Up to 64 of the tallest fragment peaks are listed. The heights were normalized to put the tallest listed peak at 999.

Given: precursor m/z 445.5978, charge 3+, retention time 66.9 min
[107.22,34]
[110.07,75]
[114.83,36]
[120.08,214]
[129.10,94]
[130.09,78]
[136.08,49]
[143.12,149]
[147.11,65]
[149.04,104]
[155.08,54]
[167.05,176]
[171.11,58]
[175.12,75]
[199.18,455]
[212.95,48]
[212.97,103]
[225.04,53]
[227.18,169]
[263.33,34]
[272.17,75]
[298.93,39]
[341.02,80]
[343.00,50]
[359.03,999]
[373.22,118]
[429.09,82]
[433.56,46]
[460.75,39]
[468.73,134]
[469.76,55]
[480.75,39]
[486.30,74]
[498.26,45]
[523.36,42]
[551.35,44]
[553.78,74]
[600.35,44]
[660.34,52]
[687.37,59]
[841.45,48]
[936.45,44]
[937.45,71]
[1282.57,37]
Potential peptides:
1. LLLGPGPSNLTPR - 0.99
Modifications: none; Molecular formula: C60H103N17O17; Error: -0.2 ppm; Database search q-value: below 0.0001; Source protein: Alanine--glyoxylate aminotransferase (AGXT, A7MBF1); Taxon: Bos taurus
Assigned peaks:
[107.22,34] none
[110.07,75] none
[114.83,36] none
[120.08,214] none
[129.10,94] none
[130.09,78] none
[136.08,49] none
[143.12,149] none
[147.11,65] none
[149.04,104] none
[155.08,54] none
[167.05,176] none
[171.11,58] none
[175.12,75] y1
[199.18,455] a2
[212.95,48] none
[212.97,103] none
[225.04,53] none
[227.18,169] b2
[263.33,34] none
[272.17,75] y2
[298.93,39] none
[341.02,80] none
[343.00,50] none
[359.03,999] none
[373.22,118] y3
[429.09,82] none
[433.56,46] none
[460.75,39] y9-H2O²⁺
[468.73,134] none
[469.76,55] y9²⁺
[480.75,39] none
[486.30,74] y4
[498.26,45] y10²⁺
[523.36,42] a6
[551.35,44] b6
[553.78,74] none
[600.35,44] y5
[660.34,52] none
[687.37,59] y6
[841.45,48] y8
[936.45,44] none
[937.45,71] none
[1282.57,37] none

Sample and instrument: This one is from Bos taurus. The protease here was trypsin. The mass spectrometer was Q Exactive HF.